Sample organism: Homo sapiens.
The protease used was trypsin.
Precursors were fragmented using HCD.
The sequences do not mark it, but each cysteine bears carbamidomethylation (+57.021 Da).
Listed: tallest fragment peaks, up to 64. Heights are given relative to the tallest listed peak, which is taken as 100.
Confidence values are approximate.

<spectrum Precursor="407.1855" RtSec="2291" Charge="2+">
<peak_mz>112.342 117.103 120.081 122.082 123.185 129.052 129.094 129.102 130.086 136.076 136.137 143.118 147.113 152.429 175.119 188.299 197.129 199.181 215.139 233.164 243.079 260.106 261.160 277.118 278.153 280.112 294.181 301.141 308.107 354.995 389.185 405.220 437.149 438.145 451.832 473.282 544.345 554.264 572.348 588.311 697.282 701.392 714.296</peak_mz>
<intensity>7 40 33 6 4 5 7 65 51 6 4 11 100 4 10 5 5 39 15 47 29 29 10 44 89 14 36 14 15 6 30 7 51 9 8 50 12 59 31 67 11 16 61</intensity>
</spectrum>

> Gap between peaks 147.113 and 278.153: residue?
The interval measures 131.040 and matches methionine (M), residue mass 131.040.

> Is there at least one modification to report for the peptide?
Negative.

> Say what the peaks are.
120.081: imm. F, 129.102: y1-H2O, 130.086: y1-NH3, 147.113: y1, 260.106: b2, 278.153: y2, 389.185: y3-H2O, 437.149: int CFE, 554.264: y4, 714.296: y5

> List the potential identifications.
VCFEMK (fairly confident)

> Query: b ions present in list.
b2.

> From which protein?
Heterogeneous nuclear ribonucleoprotein U (HNRNPU, Q00839), residues 334 to 339 (shared; other genes: 1).

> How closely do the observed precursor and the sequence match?
The expected m/z is 407.1853, making the error +0.4 ppm.

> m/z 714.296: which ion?
Assignment for m/z 714.296: y5, i.e. the last 5 residues (CFEMK), charge 1+.